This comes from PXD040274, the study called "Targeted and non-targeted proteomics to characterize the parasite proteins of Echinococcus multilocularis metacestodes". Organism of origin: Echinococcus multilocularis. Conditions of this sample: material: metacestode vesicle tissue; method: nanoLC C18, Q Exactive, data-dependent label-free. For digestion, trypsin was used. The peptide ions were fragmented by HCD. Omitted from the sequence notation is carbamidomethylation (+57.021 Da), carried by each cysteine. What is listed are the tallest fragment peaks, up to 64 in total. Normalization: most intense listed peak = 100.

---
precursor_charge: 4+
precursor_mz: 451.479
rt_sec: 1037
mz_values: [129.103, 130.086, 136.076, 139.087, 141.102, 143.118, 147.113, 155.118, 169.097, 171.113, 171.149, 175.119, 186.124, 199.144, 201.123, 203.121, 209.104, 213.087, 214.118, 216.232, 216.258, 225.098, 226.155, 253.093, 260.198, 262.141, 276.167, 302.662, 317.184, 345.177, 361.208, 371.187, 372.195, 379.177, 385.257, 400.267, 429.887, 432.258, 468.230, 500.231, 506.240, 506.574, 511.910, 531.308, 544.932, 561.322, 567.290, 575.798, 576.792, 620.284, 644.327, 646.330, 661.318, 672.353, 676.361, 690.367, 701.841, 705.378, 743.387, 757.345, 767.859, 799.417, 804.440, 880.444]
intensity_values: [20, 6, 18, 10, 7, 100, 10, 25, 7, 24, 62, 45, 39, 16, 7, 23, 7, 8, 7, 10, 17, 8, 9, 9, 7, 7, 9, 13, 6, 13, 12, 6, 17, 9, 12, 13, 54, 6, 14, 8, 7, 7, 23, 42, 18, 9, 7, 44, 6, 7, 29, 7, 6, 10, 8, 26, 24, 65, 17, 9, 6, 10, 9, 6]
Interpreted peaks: 175.119 [y(1) +R]; 400.267 [y(3) +PK]; 531.308 [y(4) +M]; 646.330 [y(5) +D]; 743.387 [y(6) +P]; 372.195 [y(6)++]; 880.444 [y(7) +H]; 575.798 [y(10)++ +GGR]; 644.327 [y(11)++ +H]; 429.887 [y(11)+++]; 701.841 [y(12)++ +D]; 468.230 [y(12)+++]; 511.910 [y(13)+++ +M]; 544.932 [y(14)+++ +V]; 171.113 [b(2) +GL]; 567.290 [y(10)-NH3++]; 143.118 [a(2)]; 213.087 [internal PD]; 225.098 [internal DH-CO]; 226.155 [internal PK]; 253.093 [internal DH]
Peptide: GLVMDHGGRHPDMPKR
Conf.: 0.99
Other candidates: none
PTMs: none; Matched intensity: 47%; Backbone bonds with an ion: 11 of 15; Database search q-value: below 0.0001; Protein match: T complex protein 1 subunit zeta (EmuJ_000140900, A0A077RCZ4); Species: Echinococcus multilocularis; Neutral mass: 1801.887 Da; Order not fixed by the main ion series: G1-L2, G7-R9, P14-K15